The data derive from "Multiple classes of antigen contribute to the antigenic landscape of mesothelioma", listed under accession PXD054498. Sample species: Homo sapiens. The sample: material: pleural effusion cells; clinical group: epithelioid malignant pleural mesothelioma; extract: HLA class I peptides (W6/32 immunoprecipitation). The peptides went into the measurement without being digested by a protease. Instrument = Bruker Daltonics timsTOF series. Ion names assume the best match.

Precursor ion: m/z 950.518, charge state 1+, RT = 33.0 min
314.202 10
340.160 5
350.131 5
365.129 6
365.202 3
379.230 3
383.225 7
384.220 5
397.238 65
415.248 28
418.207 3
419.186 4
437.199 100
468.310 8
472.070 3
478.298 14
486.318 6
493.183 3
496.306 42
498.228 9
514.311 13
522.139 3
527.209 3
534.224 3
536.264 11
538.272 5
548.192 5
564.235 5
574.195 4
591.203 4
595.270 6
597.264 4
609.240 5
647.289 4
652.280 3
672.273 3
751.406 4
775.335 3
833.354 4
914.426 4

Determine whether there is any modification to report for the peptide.
None.

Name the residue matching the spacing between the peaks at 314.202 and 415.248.
A residue mass of 101.048, that of threonine (T), matches the observed gap of 101.046.

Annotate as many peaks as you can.
314.202 [b3], 397.238 [b4-H2O], 415.248 [b4], 419.186 [y4-H2O], 437.199 [y4], 486.318 [a5], 496.306 [b5-H2O], 514.311 [b5], 536.264 [y5], 751.406 [b8-H2O]

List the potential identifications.
#1 TVITVPTGY, very high

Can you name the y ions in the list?
y4 and y5.